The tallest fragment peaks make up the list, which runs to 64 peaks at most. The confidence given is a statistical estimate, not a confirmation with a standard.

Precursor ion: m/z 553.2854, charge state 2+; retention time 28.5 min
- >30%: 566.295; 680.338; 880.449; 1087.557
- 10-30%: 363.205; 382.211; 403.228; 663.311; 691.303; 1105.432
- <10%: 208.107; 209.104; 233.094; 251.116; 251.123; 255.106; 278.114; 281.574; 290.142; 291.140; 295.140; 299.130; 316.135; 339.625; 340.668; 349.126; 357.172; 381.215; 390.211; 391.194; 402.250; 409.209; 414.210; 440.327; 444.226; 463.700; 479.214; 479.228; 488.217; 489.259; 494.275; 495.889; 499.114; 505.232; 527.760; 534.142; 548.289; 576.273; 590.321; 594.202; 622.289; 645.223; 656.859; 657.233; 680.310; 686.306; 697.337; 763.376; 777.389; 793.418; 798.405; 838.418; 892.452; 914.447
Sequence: QPSINYLDR 99%
Modified residues: none; Molecular formula: C48H76N14O16; Monoisotopic mass: 1104.5564 Da; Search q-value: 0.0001; Protein: Multimodular transpeptidase-transglycosylase PbpX (pbpX, A0A0H3C6C5); Observed mass: 1104.556 Da
Assigned peaks: {"y2": 290.14, "y3": 403.23, "y4": 566.30, "y5": 680.34, "y5(2+)": 340.67, "y6": 793.42, "y7": 880.45, "y8(2+)": 489.26, "y4-H2O": 548.29, "y5-NH3": 663.31, "b2-H2O": 208.11, "b3-H2O": 295.14, "b4-NH3": 409.21, "b6-NH3": 686.31, "b7-H2O": 798.41, "INY internal": 391.19}

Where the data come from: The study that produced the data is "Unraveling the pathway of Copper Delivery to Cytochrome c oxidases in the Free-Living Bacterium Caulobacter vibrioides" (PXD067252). Sample species: Caulobacter vibrioides NA1000. Sample conditions: strain: NA1000; material: whole cells. The digest was prepared with trypsin. The mass spectrometer used for acquisition was timsTOF Pro.